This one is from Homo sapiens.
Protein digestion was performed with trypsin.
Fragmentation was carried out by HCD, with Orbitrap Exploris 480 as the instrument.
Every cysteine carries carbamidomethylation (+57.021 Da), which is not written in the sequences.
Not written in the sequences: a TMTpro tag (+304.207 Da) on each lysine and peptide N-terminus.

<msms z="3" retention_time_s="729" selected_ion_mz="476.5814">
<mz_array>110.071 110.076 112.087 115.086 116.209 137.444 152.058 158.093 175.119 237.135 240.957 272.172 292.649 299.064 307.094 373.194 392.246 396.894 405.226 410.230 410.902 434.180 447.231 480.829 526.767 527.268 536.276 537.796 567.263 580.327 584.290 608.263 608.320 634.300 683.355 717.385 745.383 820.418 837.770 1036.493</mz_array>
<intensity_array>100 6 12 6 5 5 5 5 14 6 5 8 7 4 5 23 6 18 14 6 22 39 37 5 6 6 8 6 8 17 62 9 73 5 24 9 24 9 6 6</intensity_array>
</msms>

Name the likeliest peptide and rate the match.
* SSEHVHSQGR (confident, 99%)

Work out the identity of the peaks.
{"110.071": "immonium H", "112.087": "immonium R-NH3", "158.093": "y1-NH3", "175.119": "y1", "237.135": "int(HV)", "292.649": "y5(2+)", "373.194": "b4(2+)", "392.246": "b1", "447.231": "y4", "567.263": "y5-NH3", "580.327": "a3", "584.290": "y5", "608.320": "b3", "683.355": "y6", "717.385": "a4", "745.383": "b4", "820.418": "y7", "1036.493": "y9"}